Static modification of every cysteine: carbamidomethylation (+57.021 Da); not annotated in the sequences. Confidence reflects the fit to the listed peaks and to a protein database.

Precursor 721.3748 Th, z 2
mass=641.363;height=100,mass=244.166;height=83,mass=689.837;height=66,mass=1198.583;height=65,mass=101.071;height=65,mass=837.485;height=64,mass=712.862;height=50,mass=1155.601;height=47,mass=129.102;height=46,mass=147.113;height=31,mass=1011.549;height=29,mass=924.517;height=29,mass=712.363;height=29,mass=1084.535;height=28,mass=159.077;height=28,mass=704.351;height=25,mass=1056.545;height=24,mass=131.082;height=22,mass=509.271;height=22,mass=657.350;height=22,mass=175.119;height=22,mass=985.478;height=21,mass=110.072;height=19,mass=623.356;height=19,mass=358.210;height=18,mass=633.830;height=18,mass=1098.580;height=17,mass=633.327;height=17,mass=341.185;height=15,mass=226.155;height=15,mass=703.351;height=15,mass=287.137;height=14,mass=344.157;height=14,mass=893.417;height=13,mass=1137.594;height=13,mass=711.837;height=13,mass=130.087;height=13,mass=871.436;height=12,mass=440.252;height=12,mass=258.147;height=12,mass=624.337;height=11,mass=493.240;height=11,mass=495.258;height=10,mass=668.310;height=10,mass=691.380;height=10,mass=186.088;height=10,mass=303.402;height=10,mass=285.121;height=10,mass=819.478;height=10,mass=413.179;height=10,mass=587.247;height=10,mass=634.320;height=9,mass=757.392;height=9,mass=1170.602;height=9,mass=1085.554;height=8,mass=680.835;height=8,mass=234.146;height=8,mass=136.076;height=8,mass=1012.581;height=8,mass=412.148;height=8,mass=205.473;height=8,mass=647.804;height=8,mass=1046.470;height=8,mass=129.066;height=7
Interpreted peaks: 147.113 -> y1 +K | 244.166 -> y2 +P | 358.210 -> y3 +N | 757.392 -> b7 | 871.436 -> b8 +N | 985.478 -> b9 +N | 493.240 -> b9++ | 1084.535 -> b10 +V | 1198.583 -> b11 +N | 129.102 -> y1-H2O | 130.087 -> y1-NH3 | 226.155 -> y2-H2O | 341.185 -> y3-NH3 | 440.252 -> y4-NH3 | 634.320 -> y12-H2O++ | 1056.545 -> a10 | 712.363 -> parent-H2O++ | 712.862 -> parent-NH3++
Best match: RPSTSEVNNVNPK
Estimated confidence: confident
Other candidates: -
Modified residues: none; Formula: C59H100N20O22; Theoretical neutral mass: 1440.7321 Da; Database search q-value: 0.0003; From protein: Zinc finger protein 280D (ZNF280D, Q6N043); Position in protein: 177-189; Precursor neutral mass: 1440.735 Da

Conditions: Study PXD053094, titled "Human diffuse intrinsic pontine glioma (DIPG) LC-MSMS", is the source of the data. Source species: Homo sapiens. The sample: material: anti-Flag immunoprecipitate from whole-cell lysate; extract: Flag affinity pull-down, SDS-PAGE gel bands. Digest: trypsin. How were the spectra acquired? On Q Exactive HF, using HCD.